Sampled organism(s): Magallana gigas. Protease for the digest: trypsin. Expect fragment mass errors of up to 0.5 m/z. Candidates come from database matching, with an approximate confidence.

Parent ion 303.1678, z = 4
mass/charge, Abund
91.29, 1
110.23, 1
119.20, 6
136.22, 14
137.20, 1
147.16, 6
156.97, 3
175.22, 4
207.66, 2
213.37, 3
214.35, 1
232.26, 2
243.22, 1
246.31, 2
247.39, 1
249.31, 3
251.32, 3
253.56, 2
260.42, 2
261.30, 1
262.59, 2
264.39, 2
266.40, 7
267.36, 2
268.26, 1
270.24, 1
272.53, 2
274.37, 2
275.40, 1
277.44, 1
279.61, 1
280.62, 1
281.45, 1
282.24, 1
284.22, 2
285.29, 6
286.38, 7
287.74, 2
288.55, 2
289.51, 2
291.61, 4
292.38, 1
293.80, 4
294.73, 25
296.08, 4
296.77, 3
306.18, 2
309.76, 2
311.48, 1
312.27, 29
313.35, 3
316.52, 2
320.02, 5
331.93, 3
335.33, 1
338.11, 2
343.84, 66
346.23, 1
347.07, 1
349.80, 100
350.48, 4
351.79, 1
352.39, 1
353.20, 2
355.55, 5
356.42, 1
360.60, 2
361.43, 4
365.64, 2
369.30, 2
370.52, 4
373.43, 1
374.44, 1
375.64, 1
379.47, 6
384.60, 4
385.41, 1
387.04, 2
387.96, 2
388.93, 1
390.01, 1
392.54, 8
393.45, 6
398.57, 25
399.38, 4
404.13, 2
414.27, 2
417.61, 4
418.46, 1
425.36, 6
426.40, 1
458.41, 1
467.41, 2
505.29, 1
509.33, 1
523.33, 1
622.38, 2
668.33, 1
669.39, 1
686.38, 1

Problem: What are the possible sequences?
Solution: YIHSANVLHR
Est. probability: 95%

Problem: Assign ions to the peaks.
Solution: Y immonium (136.22), y1+ (175.22), a2+ (249.31), y2+ (312.27), b6++ (343.84), y9+++ (349.80), y7++ (398.57), b3+ (414.27), y3+ (425.36), y3+ M+1 (426.40)

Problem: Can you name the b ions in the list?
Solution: b3 and b6.

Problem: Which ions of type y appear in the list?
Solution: y1, y2, y3, y7 and y9.